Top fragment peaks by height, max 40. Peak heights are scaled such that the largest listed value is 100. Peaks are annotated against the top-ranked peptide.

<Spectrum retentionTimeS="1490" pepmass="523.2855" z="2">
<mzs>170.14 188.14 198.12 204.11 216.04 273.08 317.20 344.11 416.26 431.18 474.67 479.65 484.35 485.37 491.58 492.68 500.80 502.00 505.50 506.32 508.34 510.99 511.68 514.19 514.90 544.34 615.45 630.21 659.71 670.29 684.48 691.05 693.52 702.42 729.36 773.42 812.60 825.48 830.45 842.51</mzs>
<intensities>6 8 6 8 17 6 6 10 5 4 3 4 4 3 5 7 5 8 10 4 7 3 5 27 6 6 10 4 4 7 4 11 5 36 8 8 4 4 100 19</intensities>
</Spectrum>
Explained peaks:
  188.14 a2
  198.12 b2-H2O
  204.11 y2
  216.04 b2
  273.08 b3
  317.20 y3
  344.11 b4
  416.26 y4
  431.18 b5
  514.19 precursor-H2O^2
  544.34 y5
  615.45 y6
  630.21 b7
  684.48 y7-H2O
  702.42 y7
  729.36 b8
  773.42 y8
  825.48 b9-NH3
  830.45 y9
  842.51 b9
Proposed peptide: [Carbamidomethyl]-SAGASAQVLGK (low, 55%)
Measured neutral mass: 1044.556 Da

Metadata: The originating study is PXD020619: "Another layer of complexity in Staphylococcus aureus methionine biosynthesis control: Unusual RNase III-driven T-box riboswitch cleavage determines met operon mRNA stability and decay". Species: Staphylococcus aureus subsp. aureus str. Newman. Conditions of this sample: strain: Newman; material: cells; medium: chemically defined medium without methionine; treatment: methionine addition after methionine deprivation; dose: 10 mM methionine; time: 60 min after methionine addition; method: Orbitrap Elite, label-free. The protease here was trypsin. The fragmentation method was CID. MS2 resolution: low (0.5 m/z tolerance).